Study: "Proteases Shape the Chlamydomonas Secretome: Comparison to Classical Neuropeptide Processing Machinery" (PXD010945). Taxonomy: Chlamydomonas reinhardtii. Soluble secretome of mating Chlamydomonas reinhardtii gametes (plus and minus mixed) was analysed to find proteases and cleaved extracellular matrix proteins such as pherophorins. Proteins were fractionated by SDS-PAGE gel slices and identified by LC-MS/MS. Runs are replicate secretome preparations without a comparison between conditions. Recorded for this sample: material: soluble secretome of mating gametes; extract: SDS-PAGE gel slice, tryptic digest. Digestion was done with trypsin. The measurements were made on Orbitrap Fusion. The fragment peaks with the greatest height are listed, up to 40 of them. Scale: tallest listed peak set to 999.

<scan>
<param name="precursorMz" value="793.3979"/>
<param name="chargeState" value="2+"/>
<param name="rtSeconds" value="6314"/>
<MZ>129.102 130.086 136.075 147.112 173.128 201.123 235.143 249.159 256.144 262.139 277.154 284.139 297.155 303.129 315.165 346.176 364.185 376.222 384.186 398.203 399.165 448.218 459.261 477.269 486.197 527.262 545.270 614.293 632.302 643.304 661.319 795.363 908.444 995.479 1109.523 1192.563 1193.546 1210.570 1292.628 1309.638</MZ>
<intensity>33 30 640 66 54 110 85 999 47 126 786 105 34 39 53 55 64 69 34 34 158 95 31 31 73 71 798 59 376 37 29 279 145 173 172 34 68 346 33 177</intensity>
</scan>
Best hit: LYVTNSLYSPWDK
Estimated confidence: 99%
Monoisotopic mass: 1584.7824 Da | Precursor mass error: -0.7 ppm | Explained intensity: 97% | Bonds covered: 11 of 12 | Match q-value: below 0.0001 | Source protein: Uncharacterized protein (CHLRE_03g166050v5, A8IFC8) | Taxon: Chlamydomonas reinhardtii
Ion assignments: [(129.102, "y1-18"), (130.086, "y1-17"), (136.075, "imm Y"), (147.112, "y1"), (173.128, "VT-28 internal"), (201.123, "VT internal"), (249.159, "a2"), (256.144, "PW-28 internal"), (262.139, "y2"), (277.154, "b2"), (284.139, "PW internal"), (297.155, "VTN-18 internal"), (303.129, "TNS internal"), (315.165, "VTN internal"), (346.176, "YVT-18 internal"), (364.185, "YVT internal"), (376.222, "b3"), (399.165, "PWD internal"), (448.218, "y3"), (459.261, "b4-18"), (477.269, "b4"), (486.197, "SPWD internal"), (527.262, "y4-18"), (545.270, "y4"), (614.293, "y5-18"), (632.302, "y5"), (661.319, "b6-17"), (795.363, "y6"), (908.444, "y7"), (995.479, "y8"), (1109.523, "y9"), (1192.563, "y10-18"), (1193.546, "y10-17"), (1210.570, "y10"), (1309.638, "y11")]